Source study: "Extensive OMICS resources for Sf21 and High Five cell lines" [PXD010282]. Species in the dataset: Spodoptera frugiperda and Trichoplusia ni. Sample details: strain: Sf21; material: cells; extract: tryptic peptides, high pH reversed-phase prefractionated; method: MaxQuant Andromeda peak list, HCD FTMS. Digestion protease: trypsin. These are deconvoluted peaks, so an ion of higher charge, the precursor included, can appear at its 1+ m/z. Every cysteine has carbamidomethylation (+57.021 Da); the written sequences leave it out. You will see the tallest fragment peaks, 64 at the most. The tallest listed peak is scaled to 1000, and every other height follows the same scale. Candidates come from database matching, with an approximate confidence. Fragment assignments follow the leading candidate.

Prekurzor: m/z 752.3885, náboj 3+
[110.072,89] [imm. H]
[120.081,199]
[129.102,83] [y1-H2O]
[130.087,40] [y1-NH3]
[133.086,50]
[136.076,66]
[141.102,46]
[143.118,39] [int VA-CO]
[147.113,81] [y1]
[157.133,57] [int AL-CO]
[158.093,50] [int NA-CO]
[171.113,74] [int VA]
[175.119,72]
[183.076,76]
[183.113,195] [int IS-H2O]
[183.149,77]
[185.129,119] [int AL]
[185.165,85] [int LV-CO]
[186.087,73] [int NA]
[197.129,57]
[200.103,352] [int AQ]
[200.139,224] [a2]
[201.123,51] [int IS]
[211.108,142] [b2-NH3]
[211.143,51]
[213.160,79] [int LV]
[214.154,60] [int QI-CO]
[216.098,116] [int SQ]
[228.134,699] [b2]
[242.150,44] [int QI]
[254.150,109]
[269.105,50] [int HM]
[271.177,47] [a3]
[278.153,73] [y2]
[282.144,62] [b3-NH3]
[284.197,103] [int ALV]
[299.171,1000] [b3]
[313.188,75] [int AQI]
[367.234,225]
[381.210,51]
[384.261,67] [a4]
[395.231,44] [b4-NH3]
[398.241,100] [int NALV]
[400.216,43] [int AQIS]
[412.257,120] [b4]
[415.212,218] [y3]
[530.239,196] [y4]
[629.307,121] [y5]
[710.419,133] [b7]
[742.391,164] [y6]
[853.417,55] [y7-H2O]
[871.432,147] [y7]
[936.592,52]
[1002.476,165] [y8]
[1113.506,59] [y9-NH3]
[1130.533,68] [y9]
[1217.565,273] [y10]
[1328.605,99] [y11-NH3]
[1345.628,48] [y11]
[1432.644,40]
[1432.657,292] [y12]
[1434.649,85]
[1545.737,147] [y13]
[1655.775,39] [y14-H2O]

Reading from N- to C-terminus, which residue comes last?
K, that is, lysine.

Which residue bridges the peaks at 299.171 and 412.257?
Difference 113.086, in line with leucine or isoleucine (L/I) (residue mass 113.084).

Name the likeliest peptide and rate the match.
{"LNALVAQISQSQMELVDHMK": "99%"}

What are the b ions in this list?
b2, b3, b4 and b7.

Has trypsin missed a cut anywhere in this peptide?
No, none.